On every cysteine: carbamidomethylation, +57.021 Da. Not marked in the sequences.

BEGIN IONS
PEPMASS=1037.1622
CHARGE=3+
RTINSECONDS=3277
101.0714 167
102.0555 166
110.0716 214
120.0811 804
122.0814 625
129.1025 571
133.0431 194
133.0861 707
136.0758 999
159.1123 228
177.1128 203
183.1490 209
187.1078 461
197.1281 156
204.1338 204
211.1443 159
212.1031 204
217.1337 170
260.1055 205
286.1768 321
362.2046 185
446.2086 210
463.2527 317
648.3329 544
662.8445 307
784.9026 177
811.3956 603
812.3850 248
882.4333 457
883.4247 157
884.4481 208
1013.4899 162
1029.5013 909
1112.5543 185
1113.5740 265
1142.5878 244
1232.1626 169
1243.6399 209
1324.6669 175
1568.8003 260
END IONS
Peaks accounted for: 204.13 -> y2 +GK; 362.20 -> y4 +GT; 463.25 -> y5 +T; 648.33 -> y7 +GQ; 811.40 -> y8 +Y; 882.43 -> y9 +A; 1029.50 -> y10 +F; 1142.59 -> y11 +I; 1243.64 -> y12 +T; 187.11 -> b2 +SV; 286.18 -> b3 +V; 446.21 -> b4 +C; 884.45 -> b8; 1013.49 -> b9 +E; 129.10 -> y1-H2O; 159.11 -> a2; 183.15 -> int PI-CO; 211.14 -> int PI; 260.11 -> int VC; 101.07 -> Q immonium; 102.06 -> E immonium; 120.08 -> F immonium; 133.04 -> C(cam) immonium; 136.08 -> Y immonium
Peptide candidates: {"SVVCPILDEVIM(ox)GYNCTIFAYGQTGTGK": 0.99}
Modified residues: oxidation on M12; Formula: C136H213N33O44S3; Theoretical neutral mass: 3108.4606 Da; Error: +1.3 ppm; Matched intensity: 67%; Bonds covered: 14 of 27; Protein: Kinesin-like protein KIF11 (KIF11, P52732); Protein's organism: Homo sapiens; Observed mass: 3108.465 Da; Residues whose order the peaks leave open: S1-V2, P5-D8, V10-C16, G22-Q23, G25-T26, G27-K28

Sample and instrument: Sampled organism(s): Homo sapiens. Experimental condition: strain: HEK293; material: cells; extract: anti-FLAG immunoprecipitate. Proteins were digested with trypsin. The fragmentation method was HCD.